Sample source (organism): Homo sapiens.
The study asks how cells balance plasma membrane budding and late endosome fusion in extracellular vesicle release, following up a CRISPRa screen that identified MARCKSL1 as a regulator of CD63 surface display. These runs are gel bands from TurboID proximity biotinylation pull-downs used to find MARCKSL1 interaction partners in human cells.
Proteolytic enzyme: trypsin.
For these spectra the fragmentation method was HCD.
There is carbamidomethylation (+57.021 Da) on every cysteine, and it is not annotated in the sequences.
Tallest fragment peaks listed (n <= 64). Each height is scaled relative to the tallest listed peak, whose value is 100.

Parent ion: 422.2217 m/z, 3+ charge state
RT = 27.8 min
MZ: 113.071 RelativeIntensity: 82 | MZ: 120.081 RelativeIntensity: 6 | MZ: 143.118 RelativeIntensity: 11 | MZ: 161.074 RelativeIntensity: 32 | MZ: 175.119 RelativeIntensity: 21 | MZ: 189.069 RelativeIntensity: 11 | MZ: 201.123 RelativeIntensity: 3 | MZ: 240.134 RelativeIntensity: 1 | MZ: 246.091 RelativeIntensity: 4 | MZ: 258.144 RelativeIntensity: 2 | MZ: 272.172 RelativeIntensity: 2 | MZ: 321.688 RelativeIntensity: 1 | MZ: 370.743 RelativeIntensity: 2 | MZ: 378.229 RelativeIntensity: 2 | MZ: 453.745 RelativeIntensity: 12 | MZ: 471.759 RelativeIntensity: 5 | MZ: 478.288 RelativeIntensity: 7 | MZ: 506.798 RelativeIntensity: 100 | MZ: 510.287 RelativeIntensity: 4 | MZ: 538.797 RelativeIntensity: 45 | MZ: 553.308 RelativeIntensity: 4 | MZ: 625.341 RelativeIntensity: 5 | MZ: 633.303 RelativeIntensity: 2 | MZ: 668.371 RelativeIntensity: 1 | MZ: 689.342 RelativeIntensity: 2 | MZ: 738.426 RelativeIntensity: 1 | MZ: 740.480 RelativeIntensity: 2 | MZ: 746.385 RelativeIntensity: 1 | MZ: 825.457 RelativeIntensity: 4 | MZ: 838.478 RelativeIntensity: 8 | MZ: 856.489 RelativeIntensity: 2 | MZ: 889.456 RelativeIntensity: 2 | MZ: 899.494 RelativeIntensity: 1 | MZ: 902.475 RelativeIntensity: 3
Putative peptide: GMGLSLM(ox)RLDR, good
PTMs: oxidation on M7; Elemental formula: C51H93N17O16S2; Theoretical neutral mass: 1263.6428 Da; Precursor error: +0.4 ppm; Intensity explained: 62%; Cleavages seen: 4 of 10; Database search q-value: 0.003; Measured neutral mass: 1263.643 Da
What each peak is: y1 = 175.119; y7^2 = 453.745; y8^2 = 510.287; y9^2 = 538.797; b2 = 189.069; b3 = 246.091; y5-17 = 689.342; y7-17 = 889.456; y8-64^2 = 478.288; y9-64^2 = 506.798; a2 = 161.074; internal GLS-18 = 240.134; internal GLS = 258.144